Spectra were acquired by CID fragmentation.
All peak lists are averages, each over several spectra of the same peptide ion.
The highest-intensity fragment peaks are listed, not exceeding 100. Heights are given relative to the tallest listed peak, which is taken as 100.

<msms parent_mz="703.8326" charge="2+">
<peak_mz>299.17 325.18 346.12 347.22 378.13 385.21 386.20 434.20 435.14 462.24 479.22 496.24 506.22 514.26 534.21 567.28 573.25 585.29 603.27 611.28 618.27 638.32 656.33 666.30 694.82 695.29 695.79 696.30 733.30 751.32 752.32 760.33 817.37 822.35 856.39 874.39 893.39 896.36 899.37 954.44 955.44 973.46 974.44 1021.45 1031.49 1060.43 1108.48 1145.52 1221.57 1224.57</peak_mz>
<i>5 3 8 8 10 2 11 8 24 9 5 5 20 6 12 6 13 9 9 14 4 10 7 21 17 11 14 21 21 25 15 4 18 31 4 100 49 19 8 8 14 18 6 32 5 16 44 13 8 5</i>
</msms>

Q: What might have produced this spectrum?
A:
* GQLSQAAC[+57.0215]EDSIK (prob. 0.99)

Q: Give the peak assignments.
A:
mz,ion
299.17,b3
347.22,y3
386.20,b4
462.24,y4
496.24,b5-H2O
514.26,b5
567.28,b6-H2O
585.29,b6
611.28,y11 2+
638.32,b7-H2O
656.33,b7
666.30,y12-H2O 2+
694.82,precursor-H2O 2+
733.30,y6-H2O
751.32,y6
752.32,y6 isotope
822.35,y7
893.39,y8
1021.45,y9
1060.43,b10
1108.48,y10
1221.57,y11